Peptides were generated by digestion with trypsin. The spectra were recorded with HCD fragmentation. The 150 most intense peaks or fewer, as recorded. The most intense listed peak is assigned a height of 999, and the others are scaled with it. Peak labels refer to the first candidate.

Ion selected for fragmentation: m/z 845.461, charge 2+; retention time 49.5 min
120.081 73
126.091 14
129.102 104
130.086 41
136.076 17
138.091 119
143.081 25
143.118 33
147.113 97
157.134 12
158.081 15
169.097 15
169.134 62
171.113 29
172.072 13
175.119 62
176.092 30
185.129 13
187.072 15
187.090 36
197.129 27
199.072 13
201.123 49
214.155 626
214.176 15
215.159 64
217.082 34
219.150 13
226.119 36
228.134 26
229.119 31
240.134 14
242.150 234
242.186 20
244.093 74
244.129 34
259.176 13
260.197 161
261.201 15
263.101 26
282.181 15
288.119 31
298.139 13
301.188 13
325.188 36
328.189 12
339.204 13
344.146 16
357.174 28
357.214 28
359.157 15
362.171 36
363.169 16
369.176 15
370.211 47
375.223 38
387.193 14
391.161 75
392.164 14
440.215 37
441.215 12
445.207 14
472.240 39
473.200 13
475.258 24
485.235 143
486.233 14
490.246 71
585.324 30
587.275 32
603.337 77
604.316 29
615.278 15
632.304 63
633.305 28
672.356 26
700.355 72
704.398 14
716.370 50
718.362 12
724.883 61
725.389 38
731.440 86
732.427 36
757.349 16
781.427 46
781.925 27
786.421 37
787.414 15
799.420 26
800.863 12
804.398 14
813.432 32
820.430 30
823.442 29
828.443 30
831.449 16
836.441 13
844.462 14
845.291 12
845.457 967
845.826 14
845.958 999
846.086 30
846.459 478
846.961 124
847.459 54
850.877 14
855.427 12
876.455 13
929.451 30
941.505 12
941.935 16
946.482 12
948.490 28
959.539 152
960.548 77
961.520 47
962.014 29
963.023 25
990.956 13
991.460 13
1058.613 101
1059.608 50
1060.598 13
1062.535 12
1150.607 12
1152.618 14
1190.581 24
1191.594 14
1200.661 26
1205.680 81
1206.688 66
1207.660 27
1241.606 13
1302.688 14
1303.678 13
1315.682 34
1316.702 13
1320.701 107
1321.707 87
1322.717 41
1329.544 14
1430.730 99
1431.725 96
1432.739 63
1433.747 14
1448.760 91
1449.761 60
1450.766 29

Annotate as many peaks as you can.
147.11 → y1 +K
260.20 → y2 +L
375.22 → y3 +D
490.25 → y4 +D
603.34 → y5 +I
959.54 → y8 +IDK
1058.61 → y9 +V
1205.68 → y10 +F
1320.70 → y11 +D
1448.76 → y12 +Q
724.88 → y12++
781.43 → y13++ +L
242.15 → b2 +(+57.02)-AL
370.21 → b3 +Q
485.24 → b4 +D
632.30 → b5 +F
1200.66 → b10
1315.68 → b11 +D
1430.73 → b12 +D
129.10 → y1-H2O
130.09 → y1-NH3
242.19 → y2-H2O
357.21 → y3-H2O
472.24 → y4-H2O
585.32 → y5-H2O
828.44 → y7-H2O
1302.69 → y11-H2O
716.37 → y12-NH3++
615.28 → b5-NH3
214.16 → a2
836.44 → prec-H2O++
845.46 → prec++
201.12 → internal ID-CO
229.12 → internal ID
244.09 → internal QD
244.13 → internal DK
263.10 → internal DF
328.19 → internal VID
344.15 → internal IDD
357.17 → internal LQD
362.17 → internal DFV
391.16 → internal QDF
475.26 → internal DFVI
120.08 → F immonium
215.16 → a2 isotope
261.20 → y2 isotope
392.16 → internal QDF isotope
633.31 → b5 isotope
725.39 → y12++ isotope
781.93 → y13++ isotope
845.96 → prec++ isotope
846.46 → prec++ 2nd isotope
846.96 → prec++ 3rd isotope
960.55 → y8 isotope
1059.61 → y9 isotope
1206.69 → y10 isotope
1321.71 → y11 isotope
1322.72 → y11 2nd isotope
1431.73 → b12 isotope
1432.74 → b12 2nd isotope
1433.75 → b12 3rd isotope
1449.76 → y12 isotope
1450.77 → y12 2nd isotope

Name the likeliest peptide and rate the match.
#1 (+57.02)-ALQDFVIDKIDDLK: 85%

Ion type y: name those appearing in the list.
y1, y2, y3, y4, y5, y8, y9, y10, y11, y12 and y13.

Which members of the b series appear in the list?
b2, b3, b4, b5, b10, b11 and b12.